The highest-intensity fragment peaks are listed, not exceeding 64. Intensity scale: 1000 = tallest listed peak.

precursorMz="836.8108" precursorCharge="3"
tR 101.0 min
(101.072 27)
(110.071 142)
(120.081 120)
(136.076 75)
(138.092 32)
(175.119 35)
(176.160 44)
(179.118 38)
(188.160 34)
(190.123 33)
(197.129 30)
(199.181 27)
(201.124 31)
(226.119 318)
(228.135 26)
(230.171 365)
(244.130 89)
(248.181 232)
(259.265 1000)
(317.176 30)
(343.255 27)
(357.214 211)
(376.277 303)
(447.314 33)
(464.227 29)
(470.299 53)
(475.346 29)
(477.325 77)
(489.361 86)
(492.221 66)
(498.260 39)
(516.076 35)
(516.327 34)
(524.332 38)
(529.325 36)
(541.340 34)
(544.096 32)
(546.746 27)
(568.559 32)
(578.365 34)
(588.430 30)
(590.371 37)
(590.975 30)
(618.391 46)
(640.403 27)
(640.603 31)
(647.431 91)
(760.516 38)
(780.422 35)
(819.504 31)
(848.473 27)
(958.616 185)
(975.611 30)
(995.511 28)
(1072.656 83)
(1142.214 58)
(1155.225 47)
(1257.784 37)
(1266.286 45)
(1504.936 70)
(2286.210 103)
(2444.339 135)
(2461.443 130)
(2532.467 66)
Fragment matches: 230.171 (intact tag) | 376.277 (y1) | 120.081 (Imm-F) | 588.430 (y3) | 475.346 (y2) | 995.511 (b7) | 848.473 (b6) | 343.255 (b1)
Proposed peptide: (tmt)-IEAGTFM(ox)VAAAITEGNVLVK(tmt), fairly confident, 90%
Theoretical neutral mass: 2507.4075 Da
Precursor mass error: +1.2 ppm
Explained intensity: 17%
Backbone bonds with an ion: 6 of 19
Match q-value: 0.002
Protein: UDP-N-acetylglucosamine 1-carboxyvinyltransferase 1 (murAA, P70965)
Measured neutral mass: 2507.411 Da

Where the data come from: Sample species: Bacillus subtilis PY79. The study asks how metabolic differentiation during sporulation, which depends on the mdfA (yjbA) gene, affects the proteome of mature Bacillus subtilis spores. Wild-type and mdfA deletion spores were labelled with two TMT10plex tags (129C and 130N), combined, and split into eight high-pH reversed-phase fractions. Conditions of this sample: strain: PY79; material: mature spores; extract: high pH reversed-phase peptide fraction; fraction: 6. Proteolysis: trypsin. Acquired on Orbitrap Fusion.